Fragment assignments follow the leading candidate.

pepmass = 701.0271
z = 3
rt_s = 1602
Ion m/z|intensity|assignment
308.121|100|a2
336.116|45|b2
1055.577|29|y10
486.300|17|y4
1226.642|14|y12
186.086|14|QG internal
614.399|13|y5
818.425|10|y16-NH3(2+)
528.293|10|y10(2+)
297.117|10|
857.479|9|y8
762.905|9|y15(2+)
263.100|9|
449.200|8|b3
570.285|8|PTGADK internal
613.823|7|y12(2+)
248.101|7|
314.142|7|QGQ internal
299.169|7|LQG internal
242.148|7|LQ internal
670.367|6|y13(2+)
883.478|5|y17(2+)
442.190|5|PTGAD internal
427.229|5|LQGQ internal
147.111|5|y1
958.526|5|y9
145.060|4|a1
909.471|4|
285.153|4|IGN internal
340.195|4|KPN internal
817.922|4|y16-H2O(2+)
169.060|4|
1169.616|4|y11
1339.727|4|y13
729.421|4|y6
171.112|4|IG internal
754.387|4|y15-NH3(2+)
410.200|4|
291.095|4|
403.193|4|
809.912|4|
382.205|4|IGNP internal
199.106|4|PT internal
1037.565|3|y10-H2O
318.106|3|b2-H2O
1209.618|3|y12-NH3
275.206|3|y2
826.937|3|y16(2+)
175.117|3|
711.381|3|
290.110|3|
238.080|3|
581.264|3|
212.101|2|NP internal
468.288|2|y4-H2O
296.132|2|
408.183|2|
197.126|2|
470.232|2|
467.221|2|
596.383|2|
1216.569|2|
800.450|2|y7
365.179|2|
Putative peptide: [+57.0215]-DYLQGQIGNPTGADKPNKK
Certainty: low, 60%
Alternatives: D[+57.0215]YLQGQIGNPTGADKPNKK (very low, 15%)
Neutral mass: 2100.059 Da

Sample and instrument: The analysed material came from Phaeodactylum tricornutum. Recorded for this sample: material: cells. Cleaved with trypsin. MS instrument: Q Exactive Plus.